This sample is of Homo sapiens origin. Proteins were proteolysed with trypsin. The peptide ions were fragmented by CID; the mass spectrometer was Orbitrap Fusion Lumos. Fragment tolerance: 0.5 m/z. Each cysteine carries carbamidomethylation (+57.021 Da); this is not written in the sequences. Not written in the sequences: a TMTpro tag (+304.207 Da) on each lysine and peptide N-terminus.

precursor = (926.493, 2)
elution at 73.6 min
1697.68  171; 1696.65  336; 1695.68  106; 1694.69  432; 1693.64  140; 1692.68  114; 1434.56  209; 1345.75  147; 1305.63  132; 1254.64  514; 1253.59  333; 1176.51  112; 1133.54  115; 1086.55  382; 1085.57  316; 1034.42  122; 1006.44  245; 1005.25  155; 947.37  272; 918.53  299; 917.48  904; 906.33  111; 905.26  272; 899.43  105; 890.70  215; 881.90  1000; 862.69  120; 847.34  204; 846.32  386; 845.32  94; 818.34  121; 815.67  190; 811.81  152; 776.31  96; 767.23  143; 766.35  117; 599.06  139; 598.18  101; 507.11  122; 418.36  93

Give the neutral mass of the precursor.
The expression (m/z − 1.00728) × 2 evaluates to 1850.971 Da.

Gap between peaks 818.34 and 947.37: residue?
The spacing comes out at 129.03. That corresponds to glutamate (E), residue mass 129.04.

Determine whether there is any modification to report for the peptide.
No, none.

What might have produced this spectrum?
IEENDEVLVAGFGR, probability 99%

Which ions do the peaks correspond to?
b1: 418.36
y5: 507.11
y8: 818.34
b5: 905.26
b5+i: 906.33
parent-H2O²⁺: 917.48
y9: 947.37
a6: 1006.44
b6: 1034.42
b7: 1133.54
y11: 1176.51
y12: 1305.63
b9: 1345.75
y13: 1434.56

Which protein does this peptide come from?
Small ribosomal subunit protein uS12 (RPS23, P62266), residues 94 to 107.

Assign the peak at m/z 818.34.
The ion y8 accounts for m/z 818.34: the last 8 residues (VLVAGFGR), charge 1+.

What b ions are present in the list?
b1, b5, b6, b7 and b9.

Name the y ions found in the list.
y5, y8, y9, y11, y12 and y13.